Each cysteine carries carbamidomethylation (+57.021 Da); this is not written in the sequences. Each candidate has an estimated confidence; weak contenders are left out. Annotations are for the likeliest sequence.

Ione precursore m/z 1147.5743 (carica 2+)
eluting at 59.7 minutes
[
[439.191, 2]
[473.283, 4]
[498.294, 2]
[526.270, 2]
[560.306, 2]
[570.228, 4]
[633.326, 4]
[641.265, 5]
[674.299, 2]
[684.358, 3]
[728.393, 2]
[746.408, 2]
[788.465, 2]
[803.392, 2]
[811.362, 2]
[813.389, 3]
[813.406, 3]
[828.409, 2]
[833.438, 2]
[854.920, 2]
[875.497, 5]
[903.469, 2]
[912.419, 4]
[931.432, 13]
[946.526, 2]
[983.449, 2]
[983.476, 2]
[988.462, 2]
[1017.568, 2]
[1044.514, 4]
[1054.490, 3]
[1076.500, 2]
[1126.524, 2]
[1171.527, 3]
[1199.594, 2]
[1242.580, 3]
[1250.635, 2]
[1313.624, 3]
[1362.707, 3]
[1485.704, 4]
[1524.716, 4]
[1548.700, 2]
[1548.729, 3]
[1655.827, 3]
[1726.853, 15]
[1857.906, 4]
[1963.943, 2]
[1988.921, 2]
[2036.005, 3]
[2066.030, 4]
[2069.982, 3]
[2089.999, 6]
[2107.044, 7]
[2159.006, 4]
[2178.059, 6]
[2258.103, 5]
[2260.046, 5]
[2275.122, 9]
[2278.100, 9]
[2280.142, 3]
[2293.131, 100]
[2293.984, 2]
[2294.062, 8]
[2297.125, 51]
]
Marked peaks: 931.432 = y8; 633.326 = b6; 2066.030 = y20; 1044.514 = y9; 1548.729 = y15; 746.408 = b7; 1250.635 = b13; 833.438 = b8; 526.270 = y4; 728.393 = b7-H2O
First choice: IDIGSFLSSSSGVLGGYQYTSR, very likely, 90%
PTMs: none; Elemental formula: C101H156N26O35; Monoisotopic mass: 2293.1226 Da; Error: +5.0 ppm; Share of listed intensity explained: 10%; Bond coverage: 7 of 21; Taxon: Chryseobacterium nematophagum; Neutral mass: 2293.134 Da

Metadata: Organism(s): Chryseobacterium nematophagum. The sample: material: culture supernatant (secreted proteins); time: overnight culture; extract: TCA precipitation. Peptides were generated by digestion with trypsin. Recorded on timsTOF HT.